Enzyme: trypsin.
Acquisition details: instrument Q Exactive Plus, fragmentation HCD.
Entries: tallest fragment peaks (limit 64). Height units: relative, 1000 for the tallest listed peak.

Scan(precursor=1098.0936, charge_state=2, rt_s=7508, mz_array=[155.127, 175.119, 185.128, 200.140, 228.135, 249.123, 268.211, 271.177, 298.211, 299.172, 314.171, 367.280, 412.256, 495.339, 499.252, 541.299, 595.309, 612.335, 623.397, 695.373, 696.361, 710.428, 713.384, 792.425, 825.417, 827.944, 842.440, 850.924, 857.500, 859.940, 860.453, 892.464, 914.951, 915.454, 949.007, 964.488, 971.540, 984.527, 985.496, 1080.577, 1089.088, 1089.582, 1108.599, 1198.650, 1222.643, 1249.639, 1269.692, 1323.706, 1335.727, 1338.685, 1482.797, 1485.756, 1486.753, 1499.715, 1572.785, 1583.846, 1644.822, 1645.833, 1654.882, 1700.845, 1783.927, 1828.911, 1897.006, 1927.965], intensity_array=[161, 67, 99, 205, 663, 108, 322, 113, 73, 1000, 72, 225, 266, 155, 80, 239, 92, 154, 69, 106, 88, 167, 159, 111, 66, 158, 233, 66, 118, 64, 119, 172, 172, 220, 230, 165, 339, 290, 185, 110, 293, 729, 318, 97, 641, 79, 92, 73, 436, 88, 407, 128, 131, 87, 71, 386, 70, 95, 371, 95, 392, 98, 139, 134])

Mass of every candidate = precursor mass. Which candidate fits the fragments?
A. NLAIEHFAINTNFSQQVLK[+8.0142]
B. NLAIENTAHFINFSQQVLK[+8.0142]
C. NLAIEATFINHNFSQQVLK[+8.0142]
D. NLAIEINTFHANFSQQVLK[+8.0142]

C = NLAIEATFINHNFSQQVLK[+8.0142].

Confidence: 0.99
Ion assignments: 299.172: b3; 1089.582: prec-NH3++; 228.135: b2; 1222.643: y10; 1335.727: y11; 1482.797: y12; 1783.927: y15; 1583.846: y13; 1654.882: y14; 971.540: y8; 268.211: y2; 1108.599: y9; 1089.088: prec-H2O++; 984.527: y17++; 412.256: b4; 541.299: b5; 842.440: b8-H2O; 949.007: y16++; 367.280: y3; 915.454: b16++ M+1; 200.140: a2; 914.951: b16++; 892.464: y15++; 710.428: y6; 964.488: b17++; 155.127: y1; 713.384: b7; 827.944: y14++; 495.339: y4; 612.335: b6; 1897.006: y16; 1927.965: b17; 1486.753: b13 M+1; 1485.756: b13; 860.453: b8; 857.500: y7; 271.177: a3; 792.425: y13++; 249.123: internal TF; 695.373: b7-H2O; 185.128: internal LA; 1828.911: b16; 1700.845: b15; 595.309: b6-NH3; 696.361: b7-NH3; 1338.685: b12; 298.211: internal LAI; 314.171: internal AIE; 1572.785: b14; 623.397: y5; 850.924: b15++